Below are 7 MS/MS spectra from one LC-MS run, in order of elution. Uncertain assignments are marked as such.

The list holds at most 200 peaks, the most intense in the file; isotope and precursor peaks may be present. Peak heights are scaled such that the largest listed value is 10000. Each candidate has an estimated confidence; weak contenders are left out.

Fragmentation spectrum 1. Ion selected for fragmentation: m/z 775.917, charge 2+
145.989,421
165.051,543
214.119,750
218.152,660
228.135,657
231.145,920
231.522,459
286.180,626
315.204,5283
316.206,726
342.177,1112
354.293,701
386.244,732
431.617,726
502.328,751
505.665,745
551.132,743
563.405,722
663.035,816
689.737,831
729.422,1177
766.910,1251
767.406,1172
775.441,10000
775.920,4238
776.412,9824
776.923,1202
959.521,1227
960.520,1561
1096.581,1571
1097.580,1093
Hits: {"GGVQIHTEGK[Carbamidomethyl]TAPAK": "medium, 70%"}
Assigned peaks: y(2) at 218.152, y(3) at 315.204, y(4) at 386.244, y(7) at 729.422, y(9) at 959.521, y(10) at 1096.581, b(3) at 214.119, b(4) at 342.177, parent-H2O²⁺ at 766.910, parent²⁺ at 775.920, int. VQ at 228.135, y(3)+i at 316.206, parent-H2O²⁺+i at 767.406, y(10)+i at 1097.580

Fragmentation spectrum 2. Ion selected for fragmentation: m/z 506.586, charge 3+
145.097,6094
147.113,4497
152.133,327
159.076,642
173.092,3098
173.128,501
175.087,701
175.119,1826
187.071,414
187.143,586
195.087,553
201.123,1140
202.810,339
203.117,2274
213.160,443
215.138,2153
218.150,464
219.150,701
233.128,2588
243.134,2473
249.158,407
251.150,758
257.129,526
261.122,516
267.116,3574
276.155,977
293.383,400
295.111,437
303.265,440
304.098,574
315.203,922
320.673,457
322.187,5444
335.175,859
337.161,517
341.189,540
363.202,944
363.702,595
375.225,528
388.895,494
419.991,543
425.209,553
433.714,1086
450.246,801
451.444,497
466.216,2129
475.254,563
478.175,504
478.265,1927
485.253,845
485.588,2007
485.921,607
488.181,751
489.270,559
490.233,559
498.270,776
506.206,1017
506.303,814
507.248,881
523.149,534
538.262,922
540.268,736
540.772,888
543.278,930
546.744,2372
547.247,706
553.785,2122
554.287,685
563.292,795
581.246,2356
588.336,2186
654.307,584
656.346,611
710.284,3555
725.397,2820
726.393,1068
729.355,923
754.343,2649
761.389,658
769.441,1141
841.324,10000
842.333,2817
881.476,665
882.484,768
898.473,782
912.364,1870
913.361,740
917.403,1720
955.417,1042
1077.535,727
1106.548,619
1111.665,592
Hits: {"M[Oxidation]FVENGVHVNVEK": "high, 99%"}
Molecular formula: C66H104N18O21S
Monoisotopic mass: 1516.7344 Da
Share of listed intensity explained: 20%
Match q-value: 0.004
Species: Bdellovibrio bacteriovorus
Assigned peaks: y(1) at 147.113, y(2) at 276.155, y(3) at 375.225, y(4) at 489.270, y(5) at 588.336, y(6) at 725.397, y(6)²⁺ at 363.202, y(8) at 881.476, y(9)²⁺ at 498.270, b(2) at 295.111, y(10)-H2O at 1106.548, y(10)-H2O²⁺ at 553.785, b(7)-CH4SO at 729.355, a(2) at 267.116, parent-CH4SO³⁺ at 485.253, y(6)²⁺+i at 363.702, y(10)-H2O²⁺+i at 554.287

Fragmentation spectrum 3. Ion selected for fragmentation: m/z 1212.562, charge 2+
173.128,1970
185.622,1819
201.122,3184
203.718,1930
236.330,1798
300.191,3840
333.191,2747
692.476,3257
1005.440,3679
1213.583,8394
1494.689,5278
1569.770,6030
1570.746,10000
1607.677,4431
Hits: {"SLVETSAQNTNSSVDEVEEAWK isolated at M+1": "low, 45%", "SLVETSAQN[Deamidated]TNSSVDEVEEAWK": "very low, 5%", "SLVETSAQNTN[Deamidated]SSVDEVEEAWK": "very low, 5%"}
Assigned peaks, assuming the first: y(2) at 333.191, y(8) at 1005.440, b(2) at 201.122, b(3) at 300.191, a(2) at 173.128

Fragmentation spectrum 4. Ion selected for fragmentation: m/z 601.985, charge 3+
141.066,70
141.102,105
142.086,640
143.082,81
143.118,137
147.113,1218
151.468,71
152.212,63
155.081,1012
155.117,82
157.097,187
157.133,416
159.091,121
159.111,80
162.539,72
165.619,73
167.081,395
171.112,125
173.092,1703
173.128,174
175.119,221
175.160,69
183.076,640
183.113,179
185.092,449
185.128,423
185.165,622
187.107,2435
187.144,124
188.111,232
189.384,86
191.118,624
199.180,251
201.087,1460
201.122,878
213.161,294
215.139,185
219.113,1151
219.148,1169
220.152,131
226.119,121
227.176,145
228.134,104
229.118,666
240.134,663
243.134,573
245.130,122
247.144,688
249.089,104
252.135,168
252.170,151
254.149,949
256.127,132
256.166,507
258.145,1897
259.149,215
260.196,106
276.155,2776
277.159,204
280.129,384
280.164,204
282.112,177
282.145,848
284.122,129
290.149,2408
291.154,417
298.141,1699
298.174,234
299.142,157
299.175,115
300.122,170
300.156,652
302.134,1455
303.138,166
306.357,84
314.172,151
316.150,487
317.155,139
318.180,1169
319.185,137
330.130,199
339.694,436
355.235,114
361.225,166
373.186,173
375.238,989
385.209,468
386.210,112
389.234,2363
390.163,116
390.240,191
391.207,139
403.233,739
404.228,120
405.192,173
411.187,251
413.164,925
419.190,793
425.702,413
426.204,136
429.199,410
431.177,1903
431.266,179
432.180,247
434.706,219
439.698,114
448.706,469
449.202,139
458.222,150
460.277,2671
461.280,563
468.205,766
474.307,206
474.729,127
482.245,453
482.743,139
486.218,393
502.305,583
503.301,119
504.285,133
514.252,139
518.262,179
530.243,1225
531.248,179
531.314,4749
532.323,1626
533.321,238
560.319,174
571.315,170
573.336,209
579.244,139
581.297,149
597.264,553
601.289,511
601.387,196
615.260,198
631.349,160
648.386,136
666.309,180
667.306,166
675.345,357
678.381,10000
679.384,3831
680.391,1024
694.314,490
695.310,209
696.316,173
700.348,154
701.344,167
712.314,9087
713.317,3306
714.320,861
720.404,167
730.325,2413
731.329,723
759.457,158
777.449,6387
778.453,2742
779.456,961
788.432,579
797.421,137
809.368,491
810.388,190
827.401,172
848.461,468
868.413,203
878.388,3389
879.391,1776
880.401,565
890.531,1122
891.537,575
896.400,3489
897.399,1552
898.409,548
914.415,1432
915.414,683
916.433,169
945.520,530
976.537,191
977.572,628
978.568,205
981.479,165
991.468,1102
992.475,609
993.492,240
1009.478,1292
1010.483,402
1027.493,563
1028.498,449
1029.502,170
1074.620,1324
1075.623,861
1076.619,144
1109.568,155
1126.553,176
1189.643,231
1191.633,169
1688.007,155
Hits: {"EAVEK[Carboxymethyl]DPSIVFAAIEK": "medium, 75%"}
Assigned peaks: y(1) at 147.113, y(2) at 276.155, y(4) at 460.277, y(5) at 531.314, y(6) at 678.381, y(6)²⁺ at 339.694, y(7) at 777.449, y(8) at 890.531, y(9) at 977.572, y(10) at 1074.620, y(11) at 1189.643, b(2) at 201.087, b(3) at 300.156, b(4) at 429.199, b(6) at 730.325, b(8) at 914.415, b(9) at 1027.493, b(9)²⁺ at 514.252, b(10) at 1126.553, y(2)-H2O at 258.145, b(2)-H2O at 183.076, b(3)-H2O at 282.145, b(4)-H2O at 411.187, b(6)-H2O at 712.314, b(7)-H2O at 809.368, b(8)-H2O at 896.400, b(8)-H2O²⁺ at 448.706, b(9)-H2O at 1009.478, a(2) at 173.092, int. AA at 143.082, int. AV-CO at 143.118, int. PS-CO at 157.097, int. AI-CO at 157.133, int. PS-H2O at 167.081, int. AV at 171.112, int. SI-CO at 173.128, int. SI-H2O at 183.113, int. PS at 185.092, int. AI at 185.128, int. IV-CO at 185.165, int. FA-CO at 191.118, int. SI at 201.122, int. IV at 213.161, int. IE-CO at 215.139, int. FA at 219.113, int. VF-CO at 219.148, int. VE at 229.118, int. IE at 243.134, int. VF at 247.144, int. AAI at 256.166, int. PSI-H2O at 280.164, int. FAA at 290.149, int. EK[Carboxymethyl]-H2O at 298.141, int. PSI at 298.174, int. K[Carboxymethyl]D at 302.134, int. AIE at 314.172, int. EK[Carboxymethyl] at 316.150, int. VFA at 318.180, int. AAIE at 385.209, int. FAAI at 403.233, int. EK[Carboxymethyl]D-H2O at 413.164, int. EK[Carboxymethyl]D at 431.177, int. IVFA at 431.266, int. K[Carboxymethyl]DPS at 486.218, int. VEK[Carboxymethyl]D at 530.243, int. VF-CO+i at 220.152, y(2)-H2O+i at 259.149, y(2)+i at 277.159, int. FAA+i at 291.154, int. EK[Carboxymethyl]-H2O+i at 299.142, int. K[Carboxymethyl]D+i at 303.138, int. EK[Carboxymethyl]+i at 317.155, int. VFA+i at 319.185, int. AAIE+i at 386.210, int. EK[Carboxymethyl]D+i at 432.180, y(4)+i at 461.280, int. VEK[Carboxymethyl]D+i at 531.248, y(6)+i at 679.384, y(6)+2i at 680.391, b(6)-H2O+i at 713.317, b(6)-H2O+2i at 714.320, b(6)+i at 731.329, y(7)+i at 778.453, y(7)+2i at 779.456, y(8)+i at 891.537, b(8)-H2O+i at 897.399, b(8)-H2O+2i at 898.409, b(8)+i at 915.414, y(9)+i at 978.568, b(9)-H2O+i at 1010.483, b(9)+i at 1028.498, b(9)+2i at 1029.502, y(10)+i at 1075.623, y(10)+2i at 1076.619

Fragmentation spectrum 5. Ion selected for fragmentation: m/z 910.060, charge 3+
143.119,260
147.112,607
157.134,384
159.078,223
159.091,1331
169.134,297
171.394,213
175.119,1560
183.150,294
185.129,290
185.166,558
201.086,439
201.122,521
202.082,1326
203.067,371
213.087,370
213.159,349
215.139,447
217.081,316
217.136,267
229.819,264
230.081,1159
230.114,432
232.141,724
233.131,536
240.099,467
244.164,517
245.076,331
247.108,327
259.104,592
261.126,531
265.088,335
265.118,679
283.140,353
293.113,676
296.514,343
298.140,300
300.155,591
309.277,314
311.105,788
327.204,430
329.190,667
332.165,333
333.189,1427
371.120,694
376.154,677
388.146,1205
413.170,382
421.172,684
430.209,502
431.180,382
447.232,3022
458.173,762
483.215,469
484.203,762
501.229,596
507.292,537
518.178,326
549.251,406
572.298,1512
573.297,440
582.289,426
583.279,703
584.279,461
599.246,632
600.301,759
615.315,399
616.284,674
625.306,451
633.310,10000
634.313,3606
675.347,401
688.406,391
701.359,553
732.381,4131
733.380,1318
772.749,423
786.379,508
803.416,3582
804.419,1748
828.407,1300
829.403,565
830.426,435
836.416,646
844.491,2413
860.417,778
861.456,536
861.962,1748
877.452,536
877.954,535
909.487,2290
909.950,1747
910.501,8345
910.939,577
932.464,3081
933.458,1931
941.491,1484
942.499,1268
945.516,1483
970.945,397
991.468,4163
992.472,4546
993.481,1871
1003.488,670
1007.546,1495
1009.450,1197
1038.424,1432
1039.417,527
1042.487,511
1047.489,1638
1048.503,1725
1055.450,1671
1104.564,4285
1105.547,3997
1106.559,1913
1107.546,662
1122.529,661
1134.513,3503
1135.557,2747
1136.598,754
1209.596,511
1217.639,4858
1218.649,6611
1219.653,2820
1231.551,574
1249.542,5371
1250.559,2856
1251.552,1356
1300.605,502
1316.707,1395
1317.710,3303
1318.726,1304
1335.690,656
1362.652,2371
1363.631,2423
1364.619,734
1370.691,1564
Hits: {"YEQTNNSAFYM[Oxidation]IDSDEAVWNTGR isolated at M+1": "high, 98%"}
Molecular formula: C117H167N31O43S
Monoisotopic mass: 2726.1555 Da
Share of listed intensity explained: 31%
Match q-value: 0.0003
Species: Bdellovibrio bacteriovorus
Assigned peaks: y(1) at 175.119, y(2) at 232.141, y(3) at 333.189, y(4) at 447.232, y(5) at 633.310, y(6) at 732.381, y(7) at 803.416, y(8) at 932.464, y(9) at 1047.489, y(10) at 1134.513, y(11) at 1249.542, b(2) at 293.113, b(3) at 421.172, b(9) at 1055.450, y(4)-NH3 at 430.209, y(5)-NH3 at 616.284, b(9)-NH3 at 1038.424, a(2) at 265.118, int. EAV at 300.155, int. M[Oxidation]ID at 376.154, int. IDSD at 431.180, int. FYM[Oxidation] at 458.173, imm. W at 159.091, y(5)+i at 634.313, y(6)+i at 733.380, y(7)+i at 804.419

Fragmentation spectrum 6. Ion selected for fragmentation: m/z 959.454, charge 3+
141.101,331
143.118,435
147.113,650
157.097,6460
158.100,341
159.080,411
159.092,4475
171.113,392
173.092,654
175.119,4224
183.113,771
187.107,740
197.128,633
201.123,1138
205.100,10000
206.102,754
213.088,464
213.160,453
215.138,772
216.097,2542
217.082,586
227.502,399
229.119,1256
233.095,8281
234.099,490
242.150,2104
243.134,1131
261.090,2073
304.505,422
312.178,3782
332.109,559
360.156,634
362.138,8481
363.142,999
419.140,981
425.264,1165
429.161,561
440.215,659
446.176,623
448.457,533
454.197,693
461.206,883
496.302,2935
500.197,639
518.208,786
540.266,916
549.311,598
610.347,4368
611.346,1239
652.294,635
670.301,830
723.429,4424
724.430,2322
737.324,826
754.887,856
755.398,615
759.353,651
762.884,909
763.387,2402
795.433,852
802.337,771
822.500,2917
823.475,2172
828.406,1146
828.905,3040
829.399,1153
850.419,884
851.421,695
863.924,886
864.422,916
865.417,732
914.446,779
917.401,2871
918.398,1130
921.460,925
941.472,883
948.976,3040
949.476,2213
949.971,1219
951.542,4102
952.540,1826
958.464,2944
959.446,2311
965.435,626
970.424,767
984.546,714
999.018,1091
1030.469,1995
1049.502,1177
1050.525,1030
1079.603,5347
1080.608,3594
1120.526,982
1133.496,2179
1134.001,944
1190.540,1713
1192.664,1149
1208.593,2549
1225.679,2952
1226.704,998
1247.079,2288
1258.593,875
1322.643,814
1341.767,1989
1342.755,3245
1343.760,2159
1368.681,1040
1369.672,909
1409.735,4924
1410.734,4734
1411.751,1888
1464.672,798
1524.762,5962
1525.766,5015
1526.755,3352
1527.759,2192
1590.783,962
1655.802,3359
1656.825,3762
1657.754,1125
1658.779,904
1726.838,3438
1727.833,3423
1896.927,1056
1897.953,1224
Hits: {"TMEVSSEDVGLAMN[Deamidated]GC[Carbamidomethyl]IQEVINAIHR isolated at M+2": "fairly high, 90%"}
Molecular formula: C118H196N34O43S3
Monoisotopic mass: 2873.3358 Da
Share of listed intensity explained: 60%
Species: Bdellovibrio bacteriovorus
Assigned peaks: y(1) at 175.119, y(2) at 312.178, y(3) at 425.264, y(4) at 496.302, y(5) at 610.347, y(6) at 723.429, y(7) at 822.500, y(8) at 951.542, y(9) at 1079.603, y(10) at 1192.664, y(12) at 1409.735, y(13) at 1524.762, y(13)²⁺ at 762.884, y(14) at 1655.802, y(14)²⁺ at 828.406, y(15) at 1726.838, y(15)²⁺ at 863.924, y(17) at 1896.927, y(17)²⁺ at 948.976, b(2) at 233.095, b(3) at 362.138, b(4) at 461.206, a(2) at 205.100, int. GL-CO at 143.118, int. VG at 157.097, int. GL at 171.113, int. VS at 187.107, int. EV-CO at 201.123, int. VI at 213.160, int. SE at 217.082, int. EV at 229.119, int. IQ at 242.150, int. ME at 261.090, int. SED at 332.109, int. SSED at 419.140, int. VG+i at 158.100, a(2)+i at 206.102, b(2)+i at 234.099, b(3)+i at 363.142, y(5)+i at 611.346, y(6)+i at 724.430, y(13)²⁺+i at 763.387, y(14)²⁺+i at 828.905, y(15)²⁺+i at 864.422, y(17)²⁺+i at 949.476, y(17)²⁺+2i at 949.971, y(8)+i at 952.540, y(9)+i at 1080.608, y(12)+i at 1410.734, y(13)+i at 1525.766, y(15)+i at 1727.833

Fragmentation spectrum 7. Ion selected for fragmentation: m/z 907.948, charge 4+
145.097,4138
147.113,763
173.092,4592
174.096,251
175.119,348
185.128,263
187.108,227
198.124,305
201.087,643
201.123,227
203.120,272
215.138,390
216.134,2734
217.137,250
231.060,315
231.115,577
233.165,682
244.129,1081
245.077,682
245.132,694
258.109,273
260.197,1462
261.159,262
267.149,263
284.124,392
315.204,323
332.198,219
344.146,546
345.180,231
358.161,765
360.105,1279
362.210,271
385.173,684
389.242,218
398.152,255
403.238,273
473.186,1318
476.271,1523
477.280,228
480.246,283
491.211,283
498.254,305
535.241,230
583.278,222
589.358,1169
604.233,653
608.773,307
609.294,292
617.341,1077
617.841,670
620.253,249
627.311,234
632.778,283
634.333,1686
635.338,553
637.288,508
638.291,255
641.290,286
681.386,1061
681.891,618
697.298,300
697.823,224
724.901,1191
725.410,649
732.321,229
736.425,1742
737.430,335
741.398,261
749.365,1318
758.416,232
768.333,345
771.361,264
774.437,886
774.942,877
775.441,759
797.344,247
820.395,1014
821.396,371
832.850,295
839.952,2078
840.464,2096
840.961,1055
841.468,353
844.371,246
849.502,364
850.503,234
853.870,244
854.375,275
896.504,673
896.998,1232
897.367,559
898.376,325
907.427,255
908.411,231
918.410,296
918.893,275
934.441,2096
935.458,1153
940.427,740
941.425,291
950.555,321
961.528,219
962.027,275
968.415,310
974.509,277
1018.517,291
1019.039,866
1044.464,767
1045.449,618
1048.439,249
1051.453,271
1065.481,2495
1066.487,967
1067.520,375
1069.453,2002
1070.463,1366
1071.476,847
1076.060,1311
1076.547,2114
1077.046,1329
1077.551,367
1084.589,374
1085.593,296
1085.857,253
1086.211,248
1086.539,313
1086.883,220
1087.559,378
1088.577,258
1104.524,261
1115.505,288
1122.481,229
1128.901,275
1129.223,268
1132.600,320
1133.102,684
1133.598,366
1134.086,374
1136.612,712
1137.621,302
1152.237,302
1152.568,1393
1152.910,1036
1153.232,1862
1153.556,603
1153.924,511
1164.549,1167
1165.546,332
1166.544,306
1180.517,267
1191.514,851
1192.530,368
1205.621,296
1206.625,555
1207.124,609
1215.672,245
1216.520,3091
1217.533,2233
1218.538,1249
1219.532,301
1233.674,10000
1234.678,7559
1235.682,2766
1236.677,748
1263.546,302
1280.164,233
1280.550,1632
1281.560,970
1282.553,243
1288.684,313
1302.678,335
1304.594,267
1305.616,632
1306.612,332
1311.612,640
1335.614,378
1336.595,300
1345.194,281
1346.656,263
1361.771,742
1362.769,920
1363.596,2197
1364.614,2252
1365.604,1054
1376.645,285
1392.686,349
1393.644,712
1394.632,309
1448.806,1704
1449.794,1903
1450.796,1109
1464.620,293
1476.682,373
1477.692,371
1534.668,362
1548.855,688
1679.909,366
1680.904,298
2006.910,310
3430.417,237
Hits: {"TAAEGLEHMEFFIDDELMVSKPGETIFLSEIK isolated at M+2": "high, 99%"}
Molecular formula: C163H252N36O53S2
Monoisotopic mass: 3625.7572 Da
Share of listed intensity explained: 59%
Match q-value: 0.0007
Species: Bdellovibrio bacteriovorus
Assigned peaks: y(1) at 147.113, y(2) at 260.197, y(3) at 389.242, y(4) at 476.271, y(5) at 589.358, y(6) at 736.425, y(7) at 849.502, y(8) at 950.555, y(10) at 1136.612, y(11) at 1233.674, y(11)²⁺ at 617.341, y(12) at 1361.771, y(12)²⁺ at 681.386, y(13) at 1448.806, y(13)²⁺ at 724.901, y(14)²⁺ at 774.437, y(15)²⁺ at 839.952, y(16)²⁺ at 896.504, y(18)²⁺ at 1018.517, y(19)²⁺ at 1076.060, y(20)²⁺ at 1132.600, y(30)³⁺ at 1152.237, b(2) at 173.092, b(3) at 244.129, b(9) at 940.427, b(10) at 1069.453, b(10)²⁺ at 535.241, b(11) at 1216.520, b(11)²⁺ at 608.773, b(12) at 1363.596, b(13) at 1476.682, b(15)²⁺ at 853.870, b(16)²⁺ at 918.410, y(11)-H2O at 1215.672, y(19)-NH3²⁺ at 1067.520, b(10)-H2O at 1051.453, a(2) at 145.097, a(3) at 216.134, a(12) at 1335.614, int. VS at 187.108, int. AE at 201.087, int. LS at 201.123, int. MV-CO at 203.120, int. TI at 215.138, int. LM-CO at 217.137, int. DD at 231.060, int. MV at 231.115, int. FI-CO at 233.165, int. DE at 245.077, int. LM at 245.132, int. AEG at 258.109, int. FI at 261.159, int. PGE at 284.124, int. VSK at 315.204, int. IDD at 344.146, int. DEL at 358.161, int. DDE at 360.105, int. TIF at 362.210, int. PGET at 385.173, int. EHM at 398.152, int. IDDE at 473.186, int. FIDD at 491.211, int. PGETI at 498.254, b(2)+i at 174.096, y(11)²⁺+i at 617.841, y(12)²⁺+i at 681.891, y(6)+i at 737.430, y(14)²⁺+i at 774.942, y(14)²⁺+2i at 775.441, y(7)+i at 850.503, b(15)²⁺+i at 854.375, b(9)+i at 941.425, b(10)+i at 1070.463, y(20)²⁺+i at 1133.102, y(20)²⁺+2i at 1133.598, y(10)+i at 1137.621, y(30)³⁺+i at 1152.568, y(30)³⁺+2i at 1152.910, b(11)+i at 1217.533, b(11)+2i at 1218.538, b(11)+3i at 1219.532, y(11)+i at 1234.678, y(11)+2i at 1235.682, y(11)+3i at 1236.677, y(12)+i at 1362.769, b(13)+i at 1477.692

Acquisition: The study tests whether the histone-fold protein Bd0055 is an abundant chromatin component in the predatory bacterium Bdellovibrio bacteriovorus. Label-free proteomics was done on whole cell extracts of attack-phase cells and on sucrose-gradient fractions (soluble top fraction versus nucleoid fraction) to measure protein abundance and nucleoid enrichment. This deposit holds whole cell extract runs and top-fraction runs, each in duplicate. Recorded for this sample: organism: Bdellovibrio bacteriovorus; material: cells; extract: whole cell extract; method: Q Exactive, HCD, 120 min gradient. The digestion used trypsin. Fragment ions were generated by HCD.